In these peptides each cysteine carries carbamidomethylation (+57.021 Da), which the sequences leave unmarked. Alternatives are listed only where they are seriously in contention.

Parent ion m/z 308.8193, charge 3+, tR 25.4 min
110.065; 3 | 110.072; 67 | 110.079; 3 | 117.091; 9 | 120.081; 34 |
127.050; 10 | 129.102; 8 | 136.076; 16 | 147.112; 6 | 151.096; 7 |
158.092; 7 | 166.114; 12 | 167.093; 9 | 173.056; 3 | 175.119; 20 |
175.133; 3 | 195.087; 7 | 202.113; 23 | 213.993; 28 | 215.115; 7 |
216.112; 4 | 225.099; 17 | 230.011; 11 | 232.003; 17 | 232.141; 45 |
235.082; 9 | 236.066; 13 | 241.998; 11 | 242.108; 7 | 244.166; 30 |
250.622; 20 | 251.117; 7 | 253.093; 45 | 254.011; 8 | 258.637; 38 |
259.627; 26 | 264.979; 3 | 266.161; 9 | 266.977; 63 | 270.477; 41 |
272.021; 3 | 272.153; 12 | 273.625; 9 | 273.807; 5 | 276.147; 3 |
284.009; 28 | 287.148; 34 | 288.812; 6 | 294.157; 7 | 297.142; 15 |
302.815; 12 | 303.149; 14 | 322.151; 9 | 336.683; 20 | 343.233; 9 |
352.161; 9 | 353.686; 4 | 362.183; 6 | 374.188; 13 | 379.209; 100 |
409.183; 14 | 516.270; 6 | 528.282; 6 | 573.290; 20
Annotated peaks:
y1 +R	175.119
y2 +G	232.141
y3 +F	379.209
y4 +H	516.270
y4(2+)	258.637
y5 +G	573.290
y5(2+)	287.148
y6(2+) +V	336.683
y7(3+) +H	270.477
b2 +DH	253.093
b2(2+)	127.050
b3 +V	352.161
b4 +G	409.183
b5(2+) +H	273.625
y1-NH3	158.092
y2-NH3	215.115
y3-NH3	362.183
b2-H2O	235.082
a2	225.099
parent-H2O(3+)	302.815
int. GH-CO	167.093
int. GH	195.087
int. HVG	294.157
immonium H	110.072
immonium F	120.081
Candidates:
1. DHVGHFGR	very strong, 99%
Calculated mass: 923.4362 Da; Cleavages seen: 7 of 7; Source protein: Solute carrier family 22 member 16 (SLC22A16, Q86VW1); Location: 11-18; Species: Homo sapiens

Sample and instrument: The sample originates from Homo sapiens. MS2 fragmentation method: HCD.